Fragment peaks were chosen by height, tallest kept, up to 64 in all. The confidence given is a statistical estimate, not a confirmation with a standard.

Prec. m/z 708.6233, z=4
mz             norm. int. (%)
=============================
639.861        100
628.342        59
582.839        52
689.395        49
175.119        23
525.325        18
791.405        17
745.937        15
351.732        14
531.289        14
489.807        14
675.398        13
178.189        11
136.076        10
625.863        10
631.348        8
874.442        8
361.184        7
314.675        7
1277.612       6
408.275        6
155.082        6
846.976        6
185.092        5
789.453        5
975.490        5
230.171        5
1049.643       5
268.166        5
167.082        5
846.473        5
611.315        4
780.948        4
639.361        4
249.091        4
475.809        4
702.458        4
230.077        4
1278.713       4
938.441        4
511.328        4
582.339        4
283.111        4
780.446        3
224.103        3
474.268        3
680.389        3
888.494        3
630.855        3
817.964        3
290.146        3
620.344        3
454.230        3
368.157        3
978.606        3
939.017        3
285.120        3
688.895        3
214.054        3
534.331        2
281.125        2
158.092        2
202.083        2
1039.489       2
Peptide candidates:
#1 [TMT6plex]-K[TMT6plex]DLYAN[Deamidated]NVLSGGTTM[Oxidation]YPGIADR: high
#2 [TMT6plex]-K[TMT6plex]DLYANN[Deamidated]VLSGGTTM[Oxidation]YPGIADR: very low
The site of the modification is ambiguous.
Formula: C118[13C]8H201N29[15N]2O40S | Calculated monoisotopic mass: 2830.4577 Da | Residues whose order the peaks leave open: K1-D2
Assigned peaks under the best match: y1 = 175.119, y2 = 290.146, y3 = 361.184, y4 = 474.268, y5 = 531.289, y6 = 628.342, y6(2+) = 314.675, y7 = 791.405, y8 = 938.441, y9 = 1039.489, b2 = 702.458, b2(2+) = 351.732, b3(2+) = 408.275, b4 = 978.606, b4(2+) = 489.807, b5 = 1049.643, b5(2+) = 525.325, b6(2+) = 582.839, b7 = 1278.713, b7(2+) = 639.861, b8(2+) = 689.395, b9(2+) = 745.937, b10(2+) = 789.453, b11(2+) = 817.964, b12(2+) = 846.473, y1-NH3 = 158.092, y6-NH3 = 611.315, y8-CH4SO = 874.442, y9-CH4SO = 975.490, y13-CH4SO = 1277.612, b7-H2O(2+) = 630.855, b7-NH3(2+) = 631.348, b8-H2O(2+) = 680.389, b10-H2O(2+) = 780.446, b14-NH3(2+) = 939.017, int PG = 155.082, int SGG = 202.083, int N[Deamidated]N = 230.077, int TM[Oxidation] = 249.091, int PGI = 268.166, int PGIAD = 454.230, immonium Y = 136.076, tag ion = 230.171, b10-H2O(2+)+i = 780.948, b12(2+)+i = 846.976

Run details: The sample originates from Homo sapiens. The protease used was trypsin. Which instrument and fragmentation? Q Exactive and HCD.